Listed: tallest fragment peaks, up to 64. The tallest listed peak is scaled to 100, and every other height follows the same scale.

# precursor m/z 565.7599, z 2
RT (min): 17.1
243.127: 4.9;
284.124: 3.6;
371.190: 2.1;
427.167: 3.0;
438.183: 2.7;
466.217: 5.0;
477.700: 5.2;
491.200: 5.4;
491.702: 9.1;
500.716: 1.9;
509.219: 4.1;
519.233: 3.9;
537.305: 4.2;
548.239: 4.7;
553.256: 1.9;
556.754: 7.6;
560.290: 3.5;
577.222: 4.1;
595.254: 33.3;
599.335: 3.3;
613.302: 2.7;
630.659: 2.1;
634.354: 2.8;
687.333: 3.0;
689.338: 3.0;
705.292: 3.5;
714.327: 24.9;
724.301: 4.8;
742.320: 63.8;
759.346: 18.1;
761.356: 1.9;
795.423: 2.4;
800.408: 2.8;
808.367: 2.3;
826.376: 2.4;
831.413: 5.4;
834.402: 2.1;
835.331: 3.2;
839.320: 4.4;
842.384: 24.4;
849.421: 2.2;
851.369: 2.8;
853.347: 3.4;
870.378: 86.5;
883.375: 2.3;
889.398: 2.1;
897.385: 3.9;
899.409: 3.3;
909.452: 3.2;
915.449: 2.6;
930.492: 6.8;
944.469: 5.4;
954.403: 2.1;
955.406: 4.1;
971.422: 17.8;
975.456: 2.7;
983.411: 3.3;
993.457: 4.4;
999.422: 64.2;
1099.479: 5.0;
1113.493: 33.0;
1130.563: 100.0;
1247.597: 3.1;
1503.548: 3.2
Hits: {"HRDGEFQEL": "confident"}
PTMs: none; Molecular formula: C48H71N15O17; Calculated monoisotopic mass: 1129.5152 Da; Matched intensity: 52%; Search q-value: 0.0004; Source protein: Mediator of RNA polymerase II transcription subunit 4 (MED4, Q9NPJ6); Protein positions: 71-79; Protein's organism: Homo sapiens; Residues the ladder does not order: R2-G4
Fragment assignments:
y3-H2O 371.190
b4 466.217
b8-NH3++ 491.702
p-H2O++ 556.754
b5 595.254
a6 714.327
b6 742.320
a7 842.384
b7-NH3 853.347
b7 870.378
a8 971.422
y8 993.457
b8 999.422

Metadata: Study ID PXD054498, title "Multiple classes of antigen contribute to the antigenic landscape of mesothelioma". Source organism: Homo sapiens. Sample preparation did not include digestion with a protease. Which instrument? Bruker Daltonics timsTOF series.